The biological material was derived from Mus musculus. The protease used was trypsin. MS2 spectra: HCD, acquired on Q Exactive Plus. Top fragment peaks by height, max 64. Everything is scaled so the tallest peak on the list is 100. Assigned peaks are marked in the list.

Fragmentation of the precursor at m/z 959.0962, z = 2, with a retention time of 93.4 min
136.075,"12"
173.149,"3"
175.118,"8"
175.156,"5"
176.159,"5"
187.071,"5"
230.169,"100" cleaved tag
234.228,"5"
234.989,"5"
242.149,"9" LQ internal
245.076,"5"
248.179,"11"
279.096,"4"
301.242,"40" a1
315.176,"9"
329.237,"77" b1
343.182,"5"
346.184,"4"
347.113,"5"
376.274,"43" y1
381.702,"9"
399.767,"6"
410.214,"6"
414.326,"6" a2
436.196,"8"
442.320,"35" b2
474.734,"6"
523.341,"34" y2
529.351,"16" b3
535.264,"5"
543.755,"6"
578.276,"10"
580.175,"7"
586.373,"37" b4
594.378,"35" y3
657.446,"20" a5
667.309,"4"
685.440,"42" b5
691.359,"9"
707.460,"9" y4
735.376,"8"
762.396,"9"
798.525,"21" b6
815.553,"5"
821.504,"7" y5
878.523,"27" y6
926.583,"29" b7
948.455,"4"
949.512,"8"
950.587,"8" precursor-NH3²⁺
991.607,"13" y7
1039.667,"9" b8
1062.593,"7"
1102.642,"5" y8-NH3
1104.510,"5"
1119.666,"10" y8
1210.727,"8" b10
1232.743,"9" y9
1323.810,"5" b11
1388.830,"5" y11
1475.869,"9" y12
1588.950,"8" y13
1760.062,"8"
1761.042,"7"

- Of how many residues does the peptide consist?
  The peptide has 14 residues.

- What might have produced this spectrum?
  1. [TMT6plex]-VISGVLQLGNIAFK[TMT6plex] (99%)

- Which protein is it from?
  Myosin-9 (Myh9, Q8VDD5), residues 342 to 355.

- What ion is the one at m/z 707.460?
  At m/z 707.460 the ion is y4, which denotes the last 4 residues (IAFK), charge 1+.